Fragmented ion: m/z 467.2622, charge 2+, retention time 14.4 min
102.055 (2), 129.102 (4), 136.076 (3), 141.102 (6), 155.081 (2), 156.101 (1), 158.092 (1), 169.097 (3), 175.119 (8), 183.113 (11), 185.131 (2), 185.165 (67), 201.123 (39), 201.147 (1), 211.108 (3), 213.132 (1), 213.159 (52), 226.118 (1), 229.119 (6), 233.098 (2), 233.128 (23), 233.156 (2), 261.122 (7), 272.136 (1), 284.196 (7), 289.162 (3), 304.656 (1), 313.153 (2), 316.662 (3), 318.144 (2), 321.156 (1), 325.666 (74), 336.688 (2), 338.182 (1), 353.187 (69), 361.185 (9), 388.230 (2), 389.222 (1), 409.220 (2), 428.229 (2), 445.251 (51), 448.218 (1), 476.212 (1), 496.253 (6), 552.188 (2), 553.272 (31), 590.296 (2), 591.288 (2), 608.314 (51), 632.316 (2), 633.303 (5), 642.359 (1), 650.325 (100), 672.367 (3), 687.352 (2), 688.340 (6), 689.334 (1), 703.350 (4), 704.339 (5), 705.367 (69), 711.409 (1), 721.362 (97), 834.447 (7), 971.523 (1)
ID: VIAPGSAYR, 99%
Mods: none; Calculated monoisotopic mass: 932.5080 Da; Precursor mass error: +2.0 ppm; Share of listed intensity explained: 57%; Backbone bonds with an ion: 8 of 8; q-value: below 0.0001; Taxon: Akkermansia muciniphila; Neutral mass: 932.510 Da; Order taken from the database: none
Fragment matches: 136.076 Imm-Y | 141.102 internal-AP-CO | 155.081 internal-PG | 158.092 y1-NH3 | 169.097 internal-AP | 175.119 y1 | 185.165 a2 | 213.159 b2 | 226.118 internal-APG | 284.196 b3 | 313.153 internal-APGS | 316.662 y6-H2O²⁺ | 321.156 y2-NH3 | 325.666 y6²⁺ | 338.182 y2 | 361.185 y7²⁺ | 409.220 y3 | 476.212 internal-PGSAY | 496.253 y4 | 553.272 y5 | 632.316 y6-H2O | 633.303 y6-NH3 | 650.325 y6 | 703.350 y7-H2O | 704.339 y7-NH3 | 721.362 y7 | 834.447 y8
Likely co-fragmented peptide: EVPYGVNR/2 at m/z 467.24, with 229.119 b2 | 289.162 y2 | 388.230 y3 | 445.251 y4 | 608.314 y5 | 705.367 y6

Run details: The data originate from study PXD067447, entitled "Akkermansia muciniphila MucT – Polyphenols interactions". Biological source: Akkermansia muciniphila ATCC BAA-835. The digest was prepared with trypsin. Spectra were acquired by HCD fragmentation; the instrument was Orbitrap Exploris 480.